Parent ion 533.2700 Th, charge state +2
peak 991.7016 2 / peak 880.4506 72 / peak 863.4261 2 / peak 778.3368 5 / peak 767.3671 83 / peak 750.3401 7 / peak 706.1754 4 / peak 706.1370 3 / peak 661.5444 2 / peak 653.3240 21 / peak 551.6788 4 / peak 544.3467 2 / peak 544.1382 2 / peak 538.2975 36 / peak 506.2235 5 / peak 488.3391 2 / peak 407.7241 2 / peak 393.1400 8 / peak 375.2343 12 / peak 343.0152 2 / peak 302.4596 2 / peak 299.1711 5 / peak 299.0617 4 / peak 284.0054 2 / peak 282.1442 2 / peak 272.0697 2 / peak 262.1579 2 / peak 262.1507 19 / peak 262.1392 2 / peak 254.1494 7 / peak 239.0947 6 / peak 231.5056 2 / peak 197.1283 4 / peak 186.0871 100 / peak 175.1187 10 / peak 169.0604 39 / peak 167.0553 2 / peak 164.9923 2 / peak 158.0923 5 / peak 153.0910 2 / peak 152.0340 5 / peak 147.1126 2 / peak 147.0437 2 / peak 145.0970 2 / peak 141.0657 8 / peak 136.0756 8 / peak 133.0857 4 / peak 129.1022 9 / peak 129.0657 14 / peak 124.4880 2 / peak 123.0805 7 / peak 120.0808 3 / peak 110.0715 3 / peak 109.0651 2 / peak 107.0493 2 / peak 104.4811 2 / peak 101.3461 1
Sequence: GQINDYISR
ID confidence: almost certain, 99%
Modifications: none; Elemental formula: C45H72N14O16; Matched intensity: 77%; Cleavages seen: 7 of 8; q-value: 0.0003; Protein's organism: Synechocystis sp.
Fragment matches:
peak 991.7016 2 = ? / peak 880.4506 72 = y7 / peak 863.4261 2 = y7-NH3 / peak 778.3368 5 = ? / peak 767.3671 83 = y6 / peak 750.3401 7 = y6-NH3 / peak 706.1754 4 = ? / peak 706.1370 3 = ? / peak 661.5444 2 = ? / peak 653.3240 21 = y5 / peak 551.6788 4 = ? / peak 544.3467 2 = ? / peak 544.1382 2 = ? / peak 538.2975 36 = y4 / peak 506.2235 5 = internal-INDY / peak 488.3391 2 = ? / peak 407.7241 2 = ? / peak 393.1400 8 = internal-NDY / peak 375.2343 12 = y3 / peak 343.0152 2 = ? / peak 302.4596 2 = ? / peak 299.1711 5 = b3 / peak 299.0617 4 = ? / peak 284.0054 2 = ? / peak 282.1442 2 = b3-NH3 / peak 272.0697 2 = ? / peak 262.1579 2 = ? / peak 262.1507 19 = y2 / peak 262.1392 2 = ? / peak 254.1494 7 = ? / peak 239.0947 6 = ? / peak 231.5056 2 = ? / peak 197.1283 4 = ? / peak 186.0871 100 = b2 / peak 175.1187 10 = y1 / peak 169.0604 39 = b2-NH3 / peak 167.0553 2 = ? / peak 164.9923 2 = ? / peak 158.0923 5 = a2 / peak 153.0910 2 = ? / peak 152.0340 5 = ? / peak 147.1126 2 = ? / peak 147.0437 2 = ? / peak 145.0970 2 = ? / peak 141.0657 8 = ? / peak 136.0756 8 = Imm-Y / peak 133.0857 4 = ? / peak 129.1022 9 = ? / peak 129.0657 14 = ? / peak 124.4880 2 = ? / peak 123.0805 7 = ? / peak 120.0808 3 = ? / peak 110.0715 3 = ? / peak 109.0651 2 = ? / peak 107.0493 2 = ? / peak 104.4811 2 = ? / peak 101.3461 1 = ?

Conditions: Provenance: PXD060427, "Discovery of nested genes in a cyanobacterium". Source organism: Synechocystis sp. PCC 6803. Sample details: strain: PCC 6803 wild type; material: cells; genotype: wild type carrying rhamnose-inducible FLAG-tagged protein plasmid; medium: CD medium, high-density cultivation; time: 24 h after rhamnose induction; extract: anti-FLAG co-immunoprecipitation eluate. Proteins were subjected to digestion with trypsin. Instrument used: Q Exactive HF. Note that fragments of known charge are reported as if singly charged.